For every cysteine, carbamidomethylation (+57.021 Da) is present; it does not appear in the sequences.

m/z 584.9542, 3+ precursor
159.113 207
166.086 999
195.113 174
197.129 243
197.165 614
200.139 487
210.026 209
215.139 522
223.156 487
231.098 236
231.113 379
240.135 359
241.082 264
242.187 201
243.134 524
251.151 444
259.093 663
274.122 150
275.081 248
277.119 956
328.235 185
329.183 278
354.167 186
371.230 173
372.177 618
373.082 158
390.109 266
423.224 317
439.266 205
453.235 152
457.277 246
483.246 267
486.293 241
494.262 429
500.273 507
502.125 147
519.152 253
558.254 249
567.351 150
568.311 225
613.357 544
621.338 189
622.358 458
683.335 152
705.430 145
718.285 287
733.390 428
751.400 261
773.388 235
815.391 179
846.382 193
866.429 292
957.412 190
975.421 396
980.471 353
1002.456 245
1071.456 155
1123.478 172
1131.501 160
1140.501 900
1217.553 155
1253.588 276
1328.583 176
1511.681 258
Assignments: 166.086 (y1) | 423.224 (y3) | 494.262 (y4) | 622.358 (y5) | 751.400 (y6) | 866.429 (y7) | 980.471 (y8) | 1140.501 (y9) | 1253.588 (y10) | 1511.681 (y12) | 242.187 (b2) | 371.230 (b3) | 500.273 (b4) | 613.357 (b5) | 773.388 (b6) | 1002.456 (b8) | 1131.501 (b9) | 277.119 (y2-H2O) | 733.390 (y6-H2O) | 1123.478 (y9-NH3) | 483.246 (b4-NH3) | 200.139 (int(KA)) | 215.139 (int(IE-CO)) | 231.098 (int(EE-CO)) | 241.082 (int(EE-H2O)) | 243.134 (int(IE)) | 259.093 (int(EE)) | 274.122 (int(IC)) | 275.081 (int(CN)) | 328.235 (int(KAK)) | 329.183 (int(EKA)) | 354.167 (int(IEE-H2O)) | 372.177 (int(IEE)) | 390.109 (int(CND)) | 457.277 (int(EKAK)) | 519.152 (int(CNDE))
Peptide call: KIEEICNDEKAKEF
Probability: 99%
Formula: C75H121N19O27S
Cleavages seen: 11 of 13
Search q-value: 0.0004
Taxon: Caenorhabditis elegans
Observed mass: 1751.841 Da
Order taken from the database: K1-I2, K12-E13

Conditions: Material from Caenorhabditis elegans was analysed. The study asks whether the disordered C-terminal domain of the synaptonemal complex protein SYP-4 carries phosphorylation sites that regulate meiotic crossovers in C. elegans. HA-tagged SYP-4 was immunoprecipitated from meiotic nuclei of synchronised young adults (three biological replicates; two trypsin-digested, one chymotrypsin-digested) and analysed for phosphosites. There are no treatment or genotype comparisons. The sample: strain: syp-4::ha(ie29); gfp::cosa-1(meIs8); genotype: HA-tagged SYP-4, GFP-tagged COSA-1; material: meiotic nuclei from germline; time: young adult (48 hours after L1); medium: peptone-enriched nematode growth medium with E. coli OP50; treatment: bait: anti-HA antibody (SYP-4::HA); extract: anti-HA immunoprecipitation, in-gel digestion. The protease used was chymotrypsin.